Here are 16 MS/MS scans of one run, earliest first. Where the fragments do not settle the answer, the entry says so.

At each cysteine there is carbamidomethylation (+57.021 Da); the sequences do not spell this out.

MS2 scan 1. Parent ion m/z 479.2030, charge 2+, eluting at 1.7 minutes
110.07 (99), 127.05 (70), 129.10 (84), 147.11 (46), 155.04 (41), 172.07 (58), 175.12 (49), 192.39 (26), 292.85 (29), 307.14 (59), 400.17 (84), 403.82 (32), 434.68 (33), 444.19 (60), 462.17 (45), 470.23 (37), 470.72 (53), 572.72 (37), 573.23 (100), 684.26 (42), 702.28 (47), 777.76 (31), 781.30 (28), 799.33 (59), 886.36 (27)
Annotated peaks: no ion series assigned
Leading candidate: unassigned

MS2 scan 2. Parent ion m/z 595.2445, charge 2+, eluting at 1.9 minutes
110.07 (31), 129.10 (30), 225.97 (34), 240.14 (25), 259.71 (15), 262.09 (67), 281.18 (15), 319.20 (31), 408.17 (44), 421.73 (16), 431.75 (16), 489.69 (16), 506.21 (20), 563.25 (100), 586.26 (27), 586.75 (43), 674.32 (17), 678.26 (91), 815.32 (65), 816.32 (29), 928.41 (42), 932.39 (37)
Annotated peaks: 110.07 (immonium H) | 262.09 (b2) | 408.17 (y7 2+) | 506.21 (y4) | 563.25 (precursor-CH4SO 2+) | 678.26 (y6) | 815.32 (y7) | 928.41 (y8)
Leading candidate: NM[+15.9949]LHGDGCNR
Estimated confidence: 0.85

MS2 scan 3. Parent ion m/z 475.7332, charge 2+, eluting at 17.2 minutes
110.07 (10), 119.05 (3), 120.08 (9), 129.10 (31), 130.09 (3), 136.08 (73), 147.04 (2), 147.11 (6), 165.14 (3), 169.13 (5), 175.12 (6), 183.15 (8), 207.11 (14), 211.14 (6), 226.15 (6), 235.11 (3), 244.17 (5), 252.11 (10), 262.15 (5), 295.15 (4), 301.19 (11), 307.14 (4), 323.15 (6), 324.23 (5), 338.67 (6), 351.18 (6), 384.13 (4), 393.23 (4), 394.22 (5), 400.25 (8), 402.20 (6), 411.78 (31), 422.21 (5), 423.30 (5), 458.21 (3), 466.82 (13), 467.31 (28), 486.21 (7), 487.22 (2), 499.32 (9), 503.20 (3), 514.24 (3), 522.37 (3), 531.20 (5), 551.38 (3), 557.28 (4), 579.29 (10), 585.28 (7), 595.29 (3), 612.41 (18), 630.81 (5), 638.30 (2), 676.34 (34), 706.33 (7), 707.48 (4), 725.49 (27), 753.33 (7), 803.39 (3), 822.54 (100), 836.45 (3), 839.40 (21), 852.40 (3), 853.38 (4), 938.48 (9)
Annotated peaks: 120.08 (immonium F) | 175.12 (y1) | 262.15 (y2) | 402.20 (y7 2+) | 706.33 (y6) | 803.39 (y7)
Leading candidate: FPSELDSR
Estimated confidence: 0.50
Looks chimeric with: KPLIVVGPK, charge 2, m/z 475.82; its peaks: 147.11 (y1) | 226.15 (b2) | 244.17 (y2) | 301.19 (y3) | 400.25 (y4) | 499.32 (y5) | 612.41 (y6) | 707.48 (b7) | 725.49 (y7) | 822.54 (y8)

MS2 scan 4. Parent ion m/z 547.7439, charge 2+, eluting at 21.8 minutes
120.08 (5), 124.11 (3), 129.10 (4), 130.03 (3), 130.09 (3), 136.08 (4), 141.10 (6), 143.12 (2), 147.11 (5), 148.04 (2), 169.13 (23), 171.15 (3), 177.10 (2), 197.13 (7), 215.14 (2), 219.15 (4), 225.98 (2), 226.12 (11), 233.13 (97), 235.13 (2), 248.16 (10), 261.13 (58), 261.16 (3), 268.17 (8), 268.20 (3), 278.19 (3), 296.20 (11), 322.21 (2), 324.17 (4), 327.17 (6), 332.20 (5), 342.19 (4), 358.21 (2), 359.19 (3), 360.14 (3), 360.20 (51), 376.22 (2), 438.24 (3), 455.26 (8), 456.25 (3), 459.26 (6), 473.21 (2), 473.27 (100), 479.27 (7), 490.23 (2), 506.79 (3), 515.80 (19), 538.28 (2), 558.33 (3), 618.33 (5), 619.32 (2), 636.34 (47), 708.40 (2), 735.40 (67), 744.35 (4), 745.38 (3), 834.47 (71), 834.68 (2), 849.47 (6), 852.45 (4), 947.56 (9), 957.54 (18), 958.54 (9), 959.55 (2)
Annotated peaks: no ion series assigned
Leading candidate: not identified
Several fragments fit a peptide of similar m/z: M[+15.9949]LVVYPQTK, charge 2, m/z 547.80; its peaks: 147.11 (y1) | 248.16 (y2) | 261.13 (b2) | 360.20 (b3) | 376.22 (y3) | 459.26 (b4) | 473.27 (y4) | 636.34 (y5) | 735.40 (y6) | 834.47 (y7) | 947.56 (y8)

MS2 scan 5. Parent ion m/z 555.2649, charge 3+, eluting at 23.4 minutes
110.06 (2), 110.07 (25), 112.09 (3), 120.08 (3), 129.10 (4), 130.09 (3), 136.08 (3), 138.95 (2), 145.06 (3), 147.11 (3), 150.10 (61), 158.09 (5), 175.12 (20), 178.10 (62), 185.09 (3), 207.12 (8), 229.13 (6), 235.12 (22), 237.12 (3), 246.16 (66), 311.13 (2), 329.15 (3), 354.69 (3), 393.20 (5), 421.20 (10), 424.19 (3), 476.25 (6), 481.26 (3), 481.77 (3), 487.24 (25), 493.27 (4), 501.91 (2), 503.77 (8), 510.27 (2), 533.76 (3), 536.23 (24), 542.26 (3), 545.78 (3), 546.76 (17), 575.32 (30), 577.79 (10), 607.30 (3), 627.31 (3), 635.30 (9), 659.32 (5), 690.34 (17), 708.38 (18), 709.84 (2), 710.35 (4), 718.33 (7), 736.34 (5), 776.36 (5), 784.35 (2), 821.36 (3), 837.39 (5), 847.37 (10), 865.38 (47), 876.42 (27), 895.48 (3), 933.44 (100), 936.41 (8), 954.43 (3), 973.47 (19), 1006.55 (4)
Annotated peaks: no ion series assigned
Leading candidate: no peptide assigned

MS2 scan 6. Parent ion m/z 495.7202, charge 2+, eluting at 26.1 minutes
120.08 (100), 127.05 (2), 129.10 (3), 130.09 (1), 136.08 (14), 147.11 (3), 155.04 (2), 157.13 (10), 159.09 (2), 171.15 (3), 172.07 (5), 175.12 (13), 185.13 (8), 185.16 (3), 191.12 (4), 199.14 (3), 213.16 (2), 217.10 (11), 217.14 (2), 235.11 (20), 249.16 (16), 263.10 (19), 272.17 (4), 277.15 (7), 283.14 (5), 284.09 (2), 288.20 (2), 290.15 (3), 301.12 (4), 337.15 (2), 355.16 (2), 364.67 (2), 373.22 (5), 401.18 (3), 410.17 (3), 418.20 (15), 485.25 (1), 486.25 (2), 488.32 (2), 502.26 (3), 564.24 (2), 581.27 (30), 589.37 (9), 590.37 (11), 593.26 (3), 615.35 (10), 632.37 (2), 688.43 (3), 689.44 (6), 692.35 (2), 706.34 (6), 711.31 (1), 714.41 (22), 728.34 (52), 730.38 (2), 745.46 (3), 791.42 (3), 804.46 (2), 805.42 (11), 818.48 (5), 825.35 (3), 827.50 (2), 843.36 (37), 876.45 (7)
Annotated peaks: 120.08 (immonium F) | 136.08 (immonium Y) | 175.12 (y1) | 235.11 (a2) | 263.10 (b2) | 290.15 (y2) | 364.67 (y5 2+) | 401.18 (y3-NH3) | 410.17 (b3) | 418.20 (y3) | 564.24 (y4-NH3) | 581.27 (y4) | 711.31 (y5-NH3) | 728.34 (y5) | 825.35 (y6-H2O) | 843.36 (y6)
Leading candidate: FDFYQDR
Estimated confidence: 0.95
Looks chimeric with: GNEVTSILR, charge 2, m/z 494.77; its peaks: 172.07 (b2) | 288.20 (y2) | 301.12 (b3) | 488.32 (y4) | 589.37 (y5) | 688.43 (y6)

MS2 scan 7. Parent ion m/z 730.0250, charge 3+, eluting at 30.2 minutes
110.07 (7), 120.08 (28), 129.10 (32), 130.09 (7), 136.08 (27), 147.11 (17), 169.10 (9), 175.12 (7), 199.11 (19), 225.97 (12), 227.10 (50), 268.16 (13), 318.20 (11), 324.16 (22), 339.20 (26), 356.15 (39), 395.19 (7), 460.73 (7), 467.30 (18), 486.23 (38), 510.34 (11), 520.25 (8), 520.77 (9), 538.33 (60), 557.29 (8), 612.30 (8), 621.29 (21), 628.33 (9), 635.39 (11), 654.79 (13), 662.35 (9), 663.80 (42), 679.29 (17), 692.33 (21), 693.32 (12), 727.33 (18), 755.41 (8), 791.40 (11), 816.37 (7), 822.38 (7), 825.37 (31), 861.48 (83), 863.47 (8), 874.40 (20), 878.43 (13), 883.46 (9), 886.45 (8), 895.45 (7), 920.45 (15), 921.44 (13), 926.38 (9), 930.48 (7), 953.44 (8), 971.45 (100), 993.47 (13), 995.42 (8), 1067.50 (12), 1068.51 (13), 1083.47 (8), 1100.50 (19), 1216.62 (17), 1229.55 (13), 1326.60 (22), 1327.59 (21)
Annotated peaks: no ion series assigned
Leading candidate: unidentified

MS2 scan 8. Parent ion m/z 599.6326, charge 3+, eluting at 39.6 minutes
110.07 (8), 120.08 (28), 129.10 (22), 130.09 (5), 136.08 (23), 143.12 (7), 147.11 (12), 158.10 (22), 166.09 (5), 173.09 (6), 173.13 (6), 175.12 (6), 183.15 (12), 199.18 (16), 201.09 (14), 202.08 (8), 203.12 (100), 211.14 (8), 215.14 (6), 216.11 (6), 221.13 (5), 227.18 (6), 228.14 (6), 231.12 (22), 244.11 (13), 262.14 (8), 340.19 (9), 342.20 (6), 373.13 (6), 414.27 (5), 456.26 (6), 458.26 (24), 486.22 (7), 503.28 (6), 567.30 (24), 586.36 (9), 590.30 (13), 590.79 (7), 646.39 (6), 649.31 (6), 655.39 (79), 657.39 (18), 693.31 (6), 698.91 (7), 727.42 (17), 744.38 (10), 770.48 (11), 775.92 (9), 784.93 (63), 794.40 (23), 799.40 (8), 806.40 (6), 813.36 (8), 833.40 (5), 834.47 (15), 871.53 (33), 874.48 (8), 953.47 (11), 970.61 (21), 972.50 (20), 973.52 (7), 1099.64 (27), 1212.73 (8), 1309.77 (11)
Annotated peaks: 120.08 (immonium F) | 129.10 (y1-H2O) | 130.09 (y1-NH3) | 136.08 (immonium Y) | 147.11 (y1) | 173.09 (a2) | 201.09 (b2) | 262.14 (y2) | 503.28 (y4) | 794.40 (y7)
Leading candidate: AEFATQANAVGAYIQDK
Estimated confidence: 0.90
Looks chimeric with: MVDGSPIEVTLAKPVDK, charge 3, m/z 600.33; its peaks: 231.12 (b2) | 458.26 (y4) | 586.36 (y5) | 657.39 (y6) | 770.48 (y7) | 871.53 (y8) | 1099.64 (y10) | 1212.73 (y11) | 1309.77 (y12)

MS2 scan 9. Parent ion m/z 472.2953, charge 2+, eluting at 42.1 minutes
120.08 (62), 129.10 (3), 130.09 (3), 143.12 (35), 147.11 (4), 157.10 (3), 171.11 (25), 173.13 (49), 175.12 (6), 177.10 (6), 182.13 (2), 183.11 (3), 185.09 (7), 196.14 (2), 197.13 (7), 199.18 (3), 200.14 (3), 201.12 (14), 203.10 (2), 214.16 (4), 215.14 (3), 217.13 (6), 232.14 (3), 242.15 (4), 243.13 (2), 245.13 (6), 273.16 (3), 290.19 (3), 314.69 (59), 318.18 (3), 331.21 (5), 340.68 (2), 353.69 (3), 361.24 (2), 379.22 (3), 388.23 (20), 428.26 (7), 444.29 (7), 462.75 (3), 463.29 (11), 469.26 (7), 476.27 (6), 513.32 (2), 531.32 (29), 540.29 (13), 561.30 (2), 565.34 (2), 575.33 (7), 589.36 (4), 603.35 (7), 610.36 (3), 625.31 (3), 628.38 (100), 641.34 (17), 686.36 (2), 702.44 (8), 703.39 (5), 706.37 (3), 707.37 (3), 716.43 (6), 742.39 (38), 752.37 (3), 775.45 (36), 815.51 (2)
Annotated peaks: 129.10 (y1-H2O) | 130.09 (y1-NH3) | 147.11 (y1) | 214.16 (a2) | 242.15 (b2) | 361.24 (y3) | 463.29 (precursor-H2O 2+) | 476.27 (y4) | 565.34 (b5-H2O) | 589.36 (y5) | 702.44 (y6)
Leading candidate: QILIDLTK
Estimated confidence: 0.85

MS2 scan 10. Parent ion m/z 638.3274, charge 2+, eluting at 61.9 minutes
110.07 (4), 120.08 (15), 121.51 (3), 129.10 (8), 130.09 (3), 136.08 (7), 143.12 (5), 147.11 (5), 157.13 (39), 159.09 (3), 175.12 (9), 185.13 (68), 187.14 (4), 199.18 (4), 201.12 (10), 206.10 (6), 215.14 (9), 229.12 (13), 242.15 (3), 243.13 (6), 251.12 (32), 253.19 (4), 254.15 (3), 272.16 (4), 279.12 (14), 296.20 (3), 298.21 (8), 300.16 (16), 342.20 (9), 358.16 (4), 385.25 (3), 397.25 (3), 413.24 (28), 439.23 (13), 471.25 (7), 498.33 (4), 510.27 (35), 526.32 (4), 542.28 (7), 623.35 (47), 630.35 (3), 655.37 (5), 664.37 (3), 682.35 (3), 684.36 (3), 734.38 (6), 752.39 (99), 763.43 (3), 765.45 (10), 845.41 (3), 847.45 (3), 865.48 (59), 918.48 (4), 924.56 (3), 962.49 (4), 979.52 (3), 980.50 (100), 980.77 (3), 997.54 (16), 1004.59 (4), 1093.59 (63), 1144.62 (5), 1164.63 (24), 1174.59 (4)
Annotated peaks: 120.08 (immonium F) | 129.10 (y1-H2O) | 130.09 (y1-NH3) | 147.11 (y1) | 251.12 (a2) | 254.15 (internal GTL-H2O) | 272.16 (internal GTL) | 279.12 (b2) | 765.45 (y7) | 979.52 (y9-H2O) | 980.50 (y9-NH3) | 997.54 (y9) | 1144.62 (y10)
Leading candidate: MFMTGTLFTVK
Estimated confidence: 0.60

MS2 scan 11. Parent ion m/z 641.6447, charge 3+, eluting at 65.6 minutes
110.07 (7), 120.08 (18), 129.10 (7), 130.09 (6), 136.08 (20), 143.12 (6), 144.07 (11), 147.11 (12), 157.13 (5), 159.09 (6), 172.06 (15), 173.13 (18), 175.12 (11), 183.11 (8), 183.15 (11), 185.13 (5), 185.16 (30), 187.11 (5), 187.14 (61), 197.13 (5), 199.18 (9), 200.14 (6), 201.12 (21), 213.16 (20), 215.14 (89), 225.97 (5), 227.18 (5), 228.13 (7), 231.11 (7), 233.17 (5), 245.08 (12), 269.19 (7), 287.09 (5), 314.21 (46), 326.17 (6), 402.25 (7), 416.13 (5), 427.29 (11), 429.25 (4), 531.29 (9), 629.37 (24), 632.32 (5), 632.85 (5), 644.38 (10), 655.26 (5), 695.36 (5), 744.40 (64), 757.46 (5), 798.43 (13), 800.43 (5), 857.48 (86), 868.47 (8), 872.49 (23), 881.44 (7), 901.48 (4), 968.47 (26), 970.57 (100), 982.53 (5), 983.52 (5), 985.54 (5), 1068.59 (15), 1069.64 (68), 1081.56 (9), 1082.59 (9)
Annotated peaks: no ion series assigned
Leading candidate: no peptide assigned
Several fragments fit a peptide of similar m/z: TLVLLDNLNIR, charge 2, m/z 642.39; its peaks: 175.12 (y1) | 215.14 (b2) | 314.21 (b3) | 402.25 (y3) | 427.29 (b4) | 629.37 (y5) | 744.40 (y6) | 857.48 (y7) | 970.57 (y8) | 1069.64 (y9)

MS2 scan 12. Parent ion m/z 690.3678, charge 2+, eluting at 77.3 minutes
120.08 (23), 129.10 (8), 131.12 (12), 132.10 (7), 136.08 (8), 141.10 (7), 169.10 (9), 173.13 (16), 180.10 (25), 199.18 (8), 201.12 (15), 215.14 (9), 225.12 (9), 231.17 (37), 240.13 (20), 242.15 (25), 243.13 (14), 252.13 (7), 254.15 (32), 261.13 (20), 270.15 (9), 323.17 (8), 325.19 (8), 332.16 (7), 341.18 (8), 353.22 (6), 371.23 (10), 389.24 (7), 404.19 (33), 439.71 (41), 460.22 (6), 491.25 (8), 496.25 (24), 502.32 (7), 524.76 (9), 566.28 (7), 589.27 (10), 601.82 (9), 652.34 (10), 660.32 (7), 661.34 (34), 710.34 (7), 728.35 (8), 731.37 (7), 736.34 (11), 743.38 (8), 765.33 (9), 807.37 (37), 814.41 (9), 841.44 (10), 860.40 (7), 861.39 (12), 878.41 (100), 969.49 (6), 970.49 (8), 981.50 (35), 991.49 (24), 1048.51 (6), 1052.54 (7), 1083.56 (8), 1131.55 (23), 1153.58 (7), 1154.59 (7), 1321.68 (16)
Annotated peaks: no ion series assigned
Leading candidate: unidentified

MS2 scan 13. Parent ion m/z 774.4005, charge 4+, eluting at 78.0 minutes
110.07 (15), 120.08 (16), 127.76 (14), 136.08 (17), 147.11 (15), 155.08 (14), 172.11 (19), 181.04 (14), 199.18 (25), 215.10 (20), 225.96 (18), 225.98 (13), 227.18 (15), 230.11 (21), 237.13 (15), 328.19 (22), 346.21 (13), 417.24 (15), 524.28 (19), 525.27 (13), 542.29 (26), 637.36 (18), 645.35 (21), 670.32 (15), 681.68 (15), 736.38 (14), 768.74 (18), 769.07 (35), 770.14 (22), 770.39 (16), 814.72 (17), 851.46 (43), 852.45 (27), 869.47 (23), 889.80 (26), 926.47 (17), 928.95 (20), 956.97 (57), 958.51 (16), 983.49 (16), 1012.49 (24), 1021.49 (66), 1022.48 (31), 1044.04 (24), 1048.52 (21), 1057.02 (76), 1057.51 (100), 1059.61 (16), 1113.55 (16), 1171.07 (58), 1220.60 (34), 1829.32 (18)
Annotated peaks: 110.07 (immonium H) | 120.08 (immonium F) | 172.11 (a2) | 199.18 (internal LL-CO) | 215.10 (internal VD) | 227.18 (internal LL) | 230.11 (internal TQ) | 524.28 (b5-H2O) | 525.27 (b5-NH3) | 542.29 (b5) | 637.36 (b6-H2O) | 645.35 (y5) | 770.14 (precursor-NH3 4+) | 770.39 (precursor-NH3 4+ M+1) | 851.46 (b8-H2O) | 852.45 (b8-NH3) | 869.47 (b8) | 956.97 (y16 2+) | 1012.49 (y17-H2O 2+) | 1021.49 (y17 2+) | 1059.61 (y9) | 1113.55 (y19 2+) | 1171.07 (y20 2+) | 1220.60 (y21 2+)
Leading candidate: QATQLLVDLAEGCNTHHFTSLLDIIER
Estimated confidence: 0.90

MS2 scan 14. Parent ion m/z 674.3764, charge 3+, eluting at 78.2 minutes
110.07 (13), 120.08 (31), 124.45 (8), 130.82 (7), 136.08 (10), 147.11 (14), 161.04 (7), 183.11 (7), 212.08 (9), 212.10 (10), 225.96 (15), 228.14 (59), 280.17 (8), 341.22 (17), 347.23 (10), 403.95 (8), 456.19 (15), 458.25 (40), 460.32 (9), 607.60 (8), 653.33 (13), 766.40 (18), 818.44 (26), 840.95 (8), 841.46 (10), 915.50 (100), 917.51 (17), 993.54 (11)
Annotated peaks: 147.11 (y1) | 212.10 (internal PN) | 228.14 (b2) | 341.22 (b3) | 347.23 (y3) | 456.19 (internal PGWD) | 458.25 (y8 2+) | 460.32 (y4) | 818.44 (y7) | 840.95 (y16 2+) | 841.46 (y16 2+ M+1) | 915.50 (y8) | 993.54 (b10)
Leading candidate: INLPSLSGPNLPGWDISLK
Estimated confidence: 0.90

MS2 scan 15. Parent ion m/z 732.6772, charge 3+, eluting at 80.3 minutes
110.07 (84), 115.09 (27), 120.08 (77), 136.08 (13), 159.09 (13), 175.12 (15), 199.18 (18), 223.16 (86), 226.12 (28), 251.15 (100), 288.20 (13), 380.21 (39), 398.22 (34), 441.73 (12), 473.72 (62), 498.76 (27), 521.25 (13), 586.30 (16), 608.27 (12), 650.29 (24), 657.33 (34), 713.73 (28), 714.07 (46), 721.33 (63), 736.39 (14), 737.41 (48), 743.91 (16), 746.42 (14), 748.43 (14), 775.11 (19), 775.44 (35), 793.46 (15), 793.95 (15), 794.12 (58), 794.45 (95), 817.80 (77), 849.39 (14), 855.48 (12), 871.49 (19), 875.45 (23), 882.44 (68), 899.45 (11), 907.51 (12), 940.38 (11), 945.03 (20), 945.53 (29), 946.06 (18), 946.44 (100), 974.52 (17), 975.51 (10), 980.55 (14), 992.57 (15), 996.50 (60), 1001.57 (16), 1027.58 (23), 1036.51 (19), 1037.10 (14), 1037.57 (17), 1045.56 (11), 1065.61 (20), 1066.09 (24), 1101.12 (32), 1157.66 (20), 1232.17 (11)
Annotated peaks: 120.08 (immonium F) | 136.08 (immonium Y) | 498.76 (y8 2+) | 736.39 (y6) | 899.45 (y7) | 940.38 (b8) | 996.50 (y8)
Leading candidate: MSNYDTDLFIPYFEAIEK
Estimated confidence: 0.60
Looks chimeric with: HIFPPNLERPTLAVVGFIHALGAIM[+15.9949]PQAEM[+15.9949]QAR, charge 5, m/z 732.19; its peaks: 175.12 (y1) | 251.15 (b2) | 398.22 (b3) | 521.25 (y4) | 650.29 (y5) | 721.33 (y6) | 849.39 (y7) | 946.44 (y8)

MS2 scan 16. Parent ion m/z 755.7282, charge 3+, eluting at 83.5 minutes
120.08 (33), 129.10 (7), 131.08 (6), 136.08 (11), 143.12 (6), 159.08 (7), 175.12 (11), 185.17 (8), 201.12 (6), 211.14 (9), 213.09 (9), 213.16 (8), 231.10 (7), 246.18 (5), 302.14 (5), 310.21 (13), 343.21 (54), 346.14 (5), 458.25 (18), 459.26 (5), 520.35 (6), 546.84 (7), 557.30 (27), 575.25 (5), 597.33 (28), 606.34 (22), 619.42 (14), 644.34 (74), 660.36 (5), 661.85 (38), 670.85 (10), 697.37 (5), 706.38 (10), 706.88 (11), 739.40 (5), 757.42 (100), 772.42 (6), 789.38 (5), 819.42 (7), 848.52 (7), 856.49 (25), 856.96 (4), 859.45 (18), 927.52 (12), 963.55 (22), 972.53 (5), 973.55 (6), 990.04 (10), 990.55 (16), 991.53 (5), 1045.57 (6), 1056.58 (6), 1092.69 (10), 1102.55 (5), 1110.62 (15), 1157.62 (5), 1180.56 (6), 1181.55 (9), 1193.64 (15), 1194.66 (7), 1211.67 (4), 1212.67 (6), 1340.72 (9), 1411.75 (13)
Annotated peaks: no ion series assigned
Leading candidate: unknown

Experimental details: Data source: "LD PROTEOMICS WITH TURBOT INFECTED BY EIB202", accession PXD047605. Taxon: Scophthalmus maximus. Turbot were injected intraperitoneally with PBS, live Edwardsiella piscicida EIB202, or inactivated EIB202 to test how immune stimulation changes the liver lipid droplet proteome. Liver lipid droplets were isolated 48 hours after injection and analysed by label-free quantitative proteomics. Sample conditions: material: liver lipid droplets; time: 48 hours post-injection; treatment: PBS injection (control). The proteins were cleaved with trypsin. Instrument = Q Exactive HF; fragmentation = HCD.